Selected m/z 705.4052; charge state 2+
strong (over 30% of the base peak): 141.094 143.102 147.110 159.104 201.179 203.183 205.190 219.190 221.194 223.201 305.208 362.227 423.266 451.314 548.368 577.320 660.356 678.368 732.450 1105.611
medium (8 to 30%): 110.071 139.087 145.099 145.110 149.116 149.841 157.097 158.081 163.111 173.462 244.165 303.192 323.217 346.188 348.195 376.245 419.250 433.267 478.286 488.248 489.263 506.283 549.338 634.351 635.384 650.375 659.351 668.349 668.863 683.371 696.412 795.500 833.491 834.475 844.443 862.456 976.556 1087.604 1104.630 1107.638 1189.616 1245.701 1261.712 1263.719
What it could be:
1) (itraq8)-GGSATPSPK(itraq8) (very strong, 99%)
Modifications: an iTRAQ 8-plex tag on the N-terminus and an iTRAQ 8-plex tag on K9 | Chemical formula: C47[13C]14H104N16[15N]2O19 | Calculated mass: 1408.8136 Da | Precursor error: -12.5 ppm | Matched intensity: 31% | Bonds covered: 7 of 8 | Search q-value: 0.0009 | Neutral mass: 1408.796 Da
Explained peaks: 451.31 y1 | 548.37 y2 | 732.45 y4 | 833.49 y5 | 362.23 b1 | 419.25 b2 | 506.28 b3 | 577.32 b4 | 678.37 b5 | 862.46 b7 | 660.36 b5-H2O | 844.44 b7-H2O | 478.29 a3 | 650.38 a5 | 696.41 p-H2O++ | 305.21 whole tag

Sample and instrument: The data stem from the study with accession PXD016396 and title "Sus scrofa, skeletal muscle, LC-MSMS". Organism(s): Sus scrofa domesticus. Experimental condition: run type: fraction series; strain: Duroc x Landrace x Large White crossbred; material: longissimus dorsi skeletal muscle; multiplexed diets: control (1.31% lysine), lysine deficiency (0.83% lysine), lysine rescue, pooled reference; fraction: 10. Peptides were produced with trypsin as the protease. MS2 spectra: HCD, acquired on Orbitrap Fusion.